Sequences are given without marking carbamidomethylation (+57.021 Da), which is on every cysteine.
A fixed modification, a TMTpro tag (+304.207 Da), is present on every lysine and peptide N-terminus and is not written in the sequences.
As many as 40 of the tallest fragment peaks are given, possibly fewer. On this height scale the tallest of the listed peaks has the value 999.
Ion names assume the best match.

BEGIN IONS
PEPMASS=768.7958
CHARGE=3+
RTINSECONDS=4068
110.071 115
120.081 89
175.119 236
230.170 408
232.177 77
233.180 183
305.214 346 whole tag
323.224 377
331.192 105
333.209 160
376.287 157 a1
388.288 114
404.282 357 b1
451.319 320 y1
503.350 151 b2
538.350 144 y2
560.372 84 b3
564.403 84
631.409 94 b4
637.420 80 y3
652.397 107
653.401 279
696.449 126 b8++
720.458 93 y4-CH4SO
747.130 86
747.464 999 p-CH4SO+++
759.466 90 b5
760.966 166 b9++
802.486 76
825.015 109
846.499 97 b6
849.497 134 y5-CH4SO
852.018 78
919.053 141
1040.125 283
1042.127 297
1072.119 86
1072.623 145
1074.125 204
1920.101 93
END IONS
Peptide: VVGAQSLKEM(+15.99)VSK
How sure: 99%
Mods: oxidation on M10 | Formula: C83[13C]21H181N19[15N]6O29S | Mass error: -2.1 ppm | Intensity explained: 47% | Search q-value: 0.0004 | From protein: 6-phosphogluconate dehydrogenase, decarboxylating (PGD, P52209) | Taxon: Homo sapiens | Order not shown by the fragments: L7-K8

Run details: The biological source of the sample is Homo sapiens. Digestion enzyme: trypsin. Spectra were recorded on Orbitrap Exploris 480 using HCD fragmentation.